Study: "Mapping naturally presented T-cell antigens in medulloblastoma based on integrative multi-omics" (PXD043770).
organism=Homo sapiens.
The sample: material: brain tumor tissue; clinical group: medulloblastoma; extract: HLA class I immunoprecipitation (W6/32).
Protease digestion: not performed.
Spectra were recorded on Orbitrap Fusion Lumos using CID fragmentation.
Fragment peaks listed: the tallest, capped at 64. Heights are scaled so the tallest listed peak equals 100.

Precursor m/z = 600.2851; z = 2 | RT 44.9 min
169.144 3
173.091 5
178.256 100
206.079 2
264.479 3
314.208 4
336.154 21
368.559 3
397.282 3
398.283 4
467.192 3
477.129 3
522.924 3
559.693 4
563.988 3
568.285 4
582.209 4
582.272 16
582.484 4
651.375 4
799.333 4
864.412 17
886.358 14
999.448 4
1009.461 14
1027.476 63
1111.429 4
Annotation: y_2 at 173.091; y_3 at 336.154; y_8 at 799.333; y_9 at 886.358; y_10 at 999.448; b_3 at 314.208; b_9 at 864.412; b_10 at 1027.476; b_10-H2O at 1009.461; p-CH4SO++ at 568.285
Suggested sequence: TVLSGGTTM[+15.9949]YPG
Posterior probability: 90%
Chemical formula: C51H82N12O19S | Calculated mass: 1198.5540 Da | Precursor error: +1.4 ppm | Explained intensity: 48% | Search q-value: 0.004 | Observed mass: 1198.556 Da